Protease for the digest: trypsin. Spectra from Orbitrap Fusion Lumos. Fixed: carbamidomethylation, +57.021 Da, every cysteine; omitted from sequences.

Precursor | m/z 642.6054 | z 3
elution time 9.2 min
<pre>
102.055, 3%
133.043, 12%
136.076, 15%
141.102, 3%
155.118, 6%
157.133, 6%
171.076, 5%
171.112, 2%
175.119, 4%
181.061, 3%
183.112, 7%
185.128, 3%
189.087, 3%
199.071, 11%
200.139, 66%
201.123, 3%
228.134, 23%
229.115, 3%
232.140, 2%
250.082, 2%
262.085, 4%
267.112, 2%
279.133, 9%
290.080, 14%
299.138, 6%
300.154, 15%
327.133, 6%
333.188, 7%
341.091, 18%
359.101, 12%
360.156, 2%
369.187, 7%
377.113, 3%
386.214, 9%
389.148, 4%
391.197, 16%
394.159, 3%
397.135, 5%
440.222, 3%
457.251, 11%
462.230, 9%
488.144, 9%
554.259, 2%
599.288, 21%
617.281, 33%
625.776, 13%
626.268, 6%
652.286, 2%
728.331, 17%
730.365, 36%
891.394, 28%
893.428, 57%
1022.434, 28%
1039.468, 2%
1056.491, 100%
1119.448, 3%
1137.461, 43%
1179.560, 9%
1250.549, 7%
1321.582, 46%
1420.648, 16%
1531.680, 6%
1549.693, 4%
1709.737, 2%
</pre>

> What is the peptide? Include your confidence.
ESCEVALDMYEHETGR
Confidence: confident
Lower-ranked matches: none

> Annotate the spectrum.
a1 = 102.055, immonium C(cam) = 133.043, immonium Y = 136.076, y1 = 175.119, a2 = 189.087, b2-H2O = 199.071, y2 = 232.140, int. EVA = 300.154, y3 = 333.188, b3-H2O = 359.101, int. LDM = 360.156, b3 = 377.113, int. CEV = 389.148, y4 = 462.230, b4-H2O = 488.144, y5 = 599.288, y10 2+ = 625.776, y11-H2O 2+ = 652.286, y6 = 728.331, y7 = 891.394, y8 = 1022.434, y9-H2O = 1119.448, y9 = 1137.461, y10 = 1250.549, y11 = 1321.582, y12 = 1420.648, y13-H2O = 1531.680, y13 = 1549.693, y14 = 1709.737